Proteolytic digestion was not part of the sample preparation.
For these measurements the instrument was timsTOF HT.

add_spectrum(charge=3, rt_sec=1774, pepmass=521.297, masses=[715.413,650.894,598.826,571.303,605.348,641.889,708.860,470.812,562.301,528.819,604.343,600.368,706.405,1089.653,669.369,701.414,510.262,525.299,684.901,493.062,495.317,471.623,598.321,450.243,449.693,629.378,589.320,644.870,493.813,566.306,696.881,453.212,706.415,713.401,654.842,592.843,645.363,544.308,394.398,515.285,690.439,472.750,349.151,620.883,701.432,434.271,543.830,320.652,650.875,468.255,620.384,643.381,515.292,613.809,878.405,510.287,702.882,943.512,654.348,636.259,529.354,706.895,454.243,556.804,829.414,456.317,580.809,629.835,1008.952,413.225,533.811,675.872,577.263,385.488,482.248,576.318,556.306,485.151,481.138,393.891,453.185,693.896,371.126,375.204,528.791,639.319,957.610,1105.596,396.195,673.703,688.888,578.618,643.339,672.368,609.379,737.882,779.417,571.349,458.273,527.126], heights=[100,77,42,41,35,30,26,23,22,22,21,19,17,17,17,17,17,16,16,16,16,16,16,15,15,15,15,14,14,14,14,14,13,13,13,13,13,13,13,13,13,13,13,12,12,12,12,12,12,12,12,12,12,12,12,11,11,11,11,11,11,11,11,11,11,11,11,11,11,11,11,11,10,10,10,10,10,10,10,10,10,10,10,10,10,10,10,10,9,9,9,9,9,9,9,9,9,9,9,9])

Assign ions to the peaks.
[(1105.596, "y(9)"), (604.343, "b(5)"), (493.813, "b(8)++ +LIR"), (600.368, "b(10)++ +VN"), (650.894, "b(11)++ +T"), (715.413, "b(12)++ +E"), (641.889, "b(11)-H2O++"), (706.405, "b(12)-H2O++"), (706.895, "b(12)-NH3++"), (515.292, "precursor-H2O+++"), (375.204, "int(NLF)")]

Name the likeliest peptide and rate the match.
TKNLFLIRVNTEN, 98%

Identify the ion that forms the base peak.
m/z: 715.413 | Ion: b(12)++ | Description: the first 12 residues (TKNLFLIRVNTE), charge 2+

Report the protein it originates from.
NudC domain-containing protein 1 (Nudcd1, Q6PIP5), residues 570 to 582.